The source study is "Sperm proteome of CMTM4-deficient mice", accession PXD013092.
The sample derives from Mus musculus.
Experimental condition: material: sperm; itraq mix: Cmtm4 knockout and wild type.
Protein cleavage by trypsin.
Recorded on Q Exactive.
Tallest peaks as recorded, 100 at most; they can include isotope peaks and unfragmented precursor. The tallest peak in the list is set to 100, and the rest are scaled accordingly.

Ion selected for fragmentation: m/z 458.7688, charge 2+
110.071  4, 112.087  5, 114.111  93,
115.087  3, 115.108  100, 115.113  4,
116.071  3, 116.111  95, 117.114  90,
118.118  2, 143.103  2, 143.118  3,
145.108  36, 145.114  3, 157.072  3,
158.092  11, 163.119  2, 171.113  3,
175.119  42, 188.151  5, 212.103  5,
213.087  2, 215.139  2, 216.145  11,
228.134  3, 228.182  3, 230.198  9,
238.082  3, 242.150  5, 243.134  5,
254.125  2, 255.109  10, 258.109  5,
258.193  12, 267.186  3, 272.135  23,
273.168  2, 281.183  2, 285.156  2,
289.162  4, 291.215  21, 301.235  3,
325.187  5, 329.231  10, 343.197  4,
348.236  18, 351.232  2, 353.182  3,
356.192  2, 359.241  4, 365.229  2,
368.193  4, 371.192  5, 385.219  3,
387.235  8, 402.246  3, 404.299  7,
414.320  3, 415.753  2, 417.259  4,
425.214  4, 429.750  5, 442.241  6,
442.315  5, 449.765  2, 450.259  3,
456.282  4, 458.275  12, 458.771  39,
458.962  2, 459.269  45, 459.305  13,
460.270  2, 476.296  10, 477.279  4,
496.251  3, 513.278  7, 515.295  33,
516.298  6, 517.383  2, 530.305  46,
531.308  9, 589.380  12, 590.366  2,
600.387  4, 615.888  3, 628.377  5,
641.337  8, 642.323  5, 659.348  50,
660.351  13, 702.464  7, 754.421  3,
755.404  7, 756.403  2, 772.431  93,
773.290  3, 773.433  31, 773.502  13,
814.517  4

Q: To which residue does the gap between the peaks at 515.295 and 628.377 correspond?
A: The two peaks differ by 113.082; this matches leucine or isoleucine (L/I), residue mass 113.084.

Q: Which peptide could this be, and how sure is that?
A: [+144.1021]-LEAGLNR, 90%

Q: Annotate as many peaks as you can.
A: 112.087 = R-NH3 immonium; 114.111 = reporter; 115.108 = reporter; 115.113 = reporter; 116.111 = reporter; 117.114 = reporter; 118.118 = reporter isotope; 145.108 = whole tag; 158.092 = y1-NH3; 175.119 = y1; 230.198 = a1; 242.150 = internal AGL; 258.109 = internal EAG; 258.193 = b1; 272.135 = y2-NH3; 285.156 = internal GLN; 289.162 = y2; 356.192 = internal AGLN; 359.241 = a2; 371.192 = internal EAGL; 385.219 = y3-NH3; 387.235 = b2; 402.246 = y3; 442.241 = y4-NH3; 449.765 = precursor-H2O^2+; 450.259 = precursor-NH3^2+; 458.771 = precursor^2+; 459.269 = precursor^2+ isotope; 513.278 = y5-NH3; 515.295 = b4; 516.298 = b4 isotope; 530.305 = y5; 531.308 = y5 isotope; 600.387 = a5; 628.377 = b5; 641.337 = y6-H2O; 642.323 = y6-NH3; 659.348 = y6; 660.351 = y6 isotope